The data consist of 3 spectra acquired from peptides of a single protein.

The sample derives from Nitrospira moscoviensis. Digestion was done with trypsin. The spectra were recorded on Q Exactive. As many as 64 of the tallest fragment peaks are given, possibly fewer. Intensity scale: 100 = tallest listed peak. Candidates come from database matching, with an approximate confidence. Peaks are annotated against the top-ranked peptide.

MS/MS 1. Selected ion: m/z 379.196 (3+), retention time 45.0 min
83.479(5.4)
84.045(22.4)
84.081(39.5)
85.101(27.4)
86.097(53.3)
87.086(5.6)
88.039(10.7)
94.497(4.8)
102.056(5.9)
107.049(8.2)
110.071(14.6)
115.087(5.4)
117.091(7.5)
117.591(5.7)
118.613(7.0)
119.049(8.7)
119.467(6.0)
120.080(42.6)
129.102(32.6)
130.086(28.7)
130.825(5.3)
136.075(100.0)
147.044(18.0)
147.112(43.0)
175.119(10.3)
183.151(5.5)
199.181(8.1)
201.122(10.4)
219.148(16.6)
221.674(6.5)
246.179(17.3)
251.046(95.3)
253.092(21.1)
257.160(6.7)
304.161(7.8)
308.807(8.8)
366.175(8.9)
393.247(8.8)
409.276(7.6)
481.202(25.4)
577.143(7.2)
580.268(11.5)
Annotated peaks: y1 +K (147.112), y2 +V (246.179), y3 +F (393.247), b3 +DIH (366.175), b4 +D (481.202), b5 +V (580.268), y1-H2O (129.102), y1-NH3 (130.086), a1 (88.039), a2 (201.122), internal HD (253.092), K-NH3 immonium (84.081), L/I immonium (86.097), H immonium (110.071), F immonium (120.080), Y immonium (136.075)
Ranked matches:
  DIHDVYFVK: 99%

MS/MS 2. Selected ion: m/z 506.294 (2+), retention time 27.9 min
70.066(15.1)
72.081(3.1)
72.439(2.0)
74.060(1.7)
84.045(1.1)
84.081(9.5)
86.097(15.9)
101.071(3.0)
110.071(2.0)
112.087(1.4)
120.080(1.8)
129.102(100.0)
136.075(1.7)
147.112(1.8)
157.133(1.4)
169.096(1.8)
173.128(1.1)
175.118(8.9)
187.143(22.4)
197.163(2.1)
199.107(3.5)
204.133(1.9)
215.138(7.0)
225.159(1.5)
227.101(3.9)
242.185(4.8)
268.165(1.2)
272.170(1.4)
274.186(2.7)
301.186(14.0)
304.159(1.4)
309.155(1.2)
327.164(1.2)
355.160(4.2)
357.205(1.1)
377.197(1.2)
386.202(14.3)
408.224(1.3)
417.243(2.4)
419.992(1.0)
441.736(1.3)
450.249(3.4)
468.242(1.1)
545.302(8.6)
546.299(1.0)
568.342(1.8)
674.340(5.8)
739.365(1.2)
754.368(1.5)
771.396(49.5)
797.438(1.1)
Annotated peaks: y1 +K (147.112), y2 +G (204.133), y3 +P (301.186), y6 +PAV (568.342), b2 +TL (215.138), y1-H2O (129.102), b3-H2O (268.165), a1 (74.060), a2 (187.143), internal ASAP (327.164), P immonium (70.066), V immonium (72.081), K-NH3 immonium (84.081), L/I immonium (86.097)
Ranked matches:
  TLASAPAVPGK: 99%

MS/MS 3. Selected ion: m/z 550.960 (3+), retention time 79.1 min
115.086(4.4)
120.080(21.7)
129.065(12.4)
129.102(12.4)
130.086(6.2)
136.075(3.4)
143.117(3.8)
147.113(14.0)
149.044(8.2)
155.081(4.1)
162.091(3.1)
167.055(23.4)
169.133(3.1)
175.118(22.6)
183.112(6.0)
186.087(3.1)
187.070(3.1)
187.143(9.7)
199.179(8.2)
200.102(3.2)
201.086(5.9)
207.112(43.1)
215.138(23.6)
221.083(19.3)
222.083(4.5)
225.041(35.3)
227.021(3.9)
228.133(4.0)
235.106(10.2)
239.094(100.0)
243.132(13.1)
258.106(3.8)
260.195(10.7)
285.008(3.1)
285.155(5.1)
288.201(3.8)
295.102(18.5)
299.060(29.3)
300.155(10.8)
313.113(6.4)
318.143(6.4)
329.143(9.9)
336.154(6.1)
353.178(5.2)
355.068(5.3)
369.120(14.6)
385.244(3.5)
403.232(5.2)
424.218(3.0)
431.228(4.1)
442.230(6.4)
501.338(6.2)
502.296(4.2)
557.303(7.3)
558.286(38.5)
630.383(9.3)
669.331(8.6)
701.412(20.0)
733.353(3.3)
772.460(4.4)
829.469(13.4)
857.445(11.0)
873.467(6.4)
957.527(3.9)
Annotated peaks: y1 +K (147.113), y2 +L (260.195), y3++ +L (187.143), y4 +Q (501.338), y5 +E (630.383), y6 +A (701.412), y7 +A (772.460), y8 +G (829.469), y10 +GA (957.527), b2 +SF (235.106), b3 +T (336.154), y1-H2O (129.102), y1-NH3 (130.086), b3-H2O (318.143), b4-H2O (431.228), b8-H2O (733.353), a2 (207.112), internal GAG (186.087), internal AGA (200.102), internal AEQ (329.143), internal AEQL (442.230), F immonium (120.080)
Ranked matches:
  SFTLSSAGAGAAEQLLK: 99%

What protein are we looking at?
Phenylalanine--tRNA ligase alpha subunit (pheS, A0A0K2G826).

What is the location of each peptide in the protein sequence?
SFTLSSAGAGAAEQLLK (201-217), DIHDVYFVK (306-314), TLASAPAVPGK (370-380).

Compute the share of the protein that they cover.
37 of 521 residues, which is 7%.